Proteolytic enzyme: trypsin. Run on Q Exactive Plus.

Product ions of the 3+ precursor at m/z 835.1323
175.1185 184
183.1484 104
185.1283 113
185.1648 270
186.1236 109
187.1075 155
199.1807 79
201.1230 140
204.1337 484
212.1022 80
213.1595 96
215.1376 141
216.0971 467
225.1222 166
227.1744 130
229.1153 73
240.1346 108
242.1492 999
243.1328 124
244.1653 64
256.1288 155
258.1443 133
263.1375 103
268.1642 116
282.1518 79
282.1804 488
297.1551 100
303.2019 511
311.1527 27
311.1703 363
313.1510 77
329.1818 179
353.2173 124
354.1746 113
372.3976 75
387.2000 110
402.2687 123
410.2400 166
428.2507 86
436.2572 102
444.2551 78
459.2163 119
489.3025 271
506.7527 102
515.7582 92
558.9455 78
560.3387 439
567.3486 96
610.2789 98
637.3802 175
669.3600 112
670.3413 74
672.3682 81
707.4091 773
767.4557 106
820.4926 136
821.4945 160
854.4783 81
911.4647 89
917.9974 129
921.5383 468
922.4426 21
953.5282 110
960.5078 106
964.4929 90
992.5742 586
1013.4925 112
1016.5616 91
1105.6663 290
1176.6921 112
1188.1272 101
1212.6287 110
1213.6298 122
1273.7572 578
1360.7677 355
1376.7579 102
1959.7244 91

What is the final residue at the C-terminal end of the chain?
Lysine, i.e. K.

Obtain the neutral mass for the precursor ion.
2502.375 Da [(m/z − 1.00728) × 3].

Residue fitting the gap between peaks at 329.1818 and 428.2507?
The gap comes to 99.0689. The residue that fits is valine (V), residue mass 99.0684.

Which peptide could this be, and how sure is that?
LQSVASTAGNTLSPALATLFASVVGK
Confidence: 99%

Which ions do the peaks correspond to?
| m/z | ion |
|---|---|
| 204.1337 | y2 |
| 303.2019 | y3 |
| 402.2687 | y4 |
| 489.3025 | y5 |
| 560.3387 | y6 |
| 707.4091 | y7 |
| 820.4926 | y8 |
| 921.5383 | y9 |
| 992.5742 | y10 |
| 1105.6663 | y11 |
| 1176.6921 | y12 |
| 1273.7572 | y13 |
| 637.3802 | y13^2 |
| 1360.7677 | y14 |
| 242.1492 | b2 |
| 329.1818 | b3 |
| 428.2507 | b4 |
| 186.1236 | y2-H2O |
| 187.1075 | y2-NH3 |
| 225.1222 | b2-NH3 |
| 311.1703 | b3-H2O |
| 410.2400 | b4-H2O |
| 669.3600 | b7-H2O |
| 670.3413 | b7-NH3 |
| 911.4647 | b10-H2O |
| 1013.4925 | b11-NH3 |
| 1212.6287 | b13-H2O |
| 185.1283 | int. AL |
| 201.1230 | int. LS |
| 215.1376 | int. TL |
| 216.0971 | int. QS |
| 240.1346 | int. SVA-H2O |
| 256.1288 | int. SPA |
| 258.1443 | int. SVA |
| 282.1804 | int. PAL |
| 353.2173 | int. PALA |
| 567.3486 | int. PALATL |
| 1213.6298 | b13-H2O iso1 |

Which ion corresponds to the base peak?
The annotation at m/z 242.1492 is b2, which stands for the first 2 residues (LQ), charge 1+.

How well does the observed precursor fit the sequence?
The calculated m/z is 835.1304, so the error is +2.3 ppm.

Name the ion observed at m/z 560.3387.
The signal at m/z 560.3387 corresponds to y6, namely the last 6 residues (ASVVGK), charge 1+.

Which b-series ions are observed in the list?
b2, b3 and b4.